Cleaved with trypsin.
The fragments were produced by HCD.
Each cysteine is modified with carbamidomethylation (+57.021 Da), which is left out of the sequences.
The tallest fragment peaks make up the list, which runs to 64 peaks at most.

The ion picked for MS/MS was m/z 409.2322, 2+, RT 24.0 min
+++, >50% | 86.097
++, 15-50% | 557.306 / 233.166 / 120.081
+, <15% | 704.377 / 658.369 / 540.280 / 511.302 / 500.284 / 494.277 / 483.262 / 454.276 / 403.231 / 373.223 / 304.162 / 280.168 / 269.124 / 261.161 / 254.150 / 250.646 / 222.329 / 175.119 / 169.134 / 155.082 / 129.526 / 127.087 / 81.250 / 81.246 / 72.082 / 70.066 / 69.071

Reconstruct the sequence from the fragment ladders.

Precursor m/z 409.2322 at 2+ works out to 816.450 Da neutral mass.

y series, C-terminal end first, starting from the mass of water plus a proton (19.018):
y1 175.119: +156.101 = R
y2 304.162: +129.043 = possibly E
y3 403.231: +99.069 = V
y4 500.284: +97.053 = P
y5 557.306: +57.022 = G
y6 704.377: +147.071 = F
From the final y ion to the whole peptide (MH+): 113.08 = L/I

From these steps alone: LFGPV[129.043 Da]R. L is written for L/I.

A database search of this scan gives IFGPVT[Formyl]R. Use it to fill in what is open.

129.043: T[Formyl], 129.043 by calculation
Whole peptide: calculated 816.449 Da, measured 816.450.

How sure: 90%
Assignments: 86.097 (imm L/I); 120.081 (imm F); 557.306 (y5); 233.166 (a2); 704.377 (y6); 500.284 (y4); 175.119 (y1); 261.161 (b2); 155.082 (internal-GP); 70.066 (imm P); 127.087 (internal-GP-28); 72.082 (imm V); 540.280 (y5-17); 403.231 (y3); 250.646 (y4(2+)); 254.150 (internal-GPV); 483.262 (y4-17); 304.162 (y2)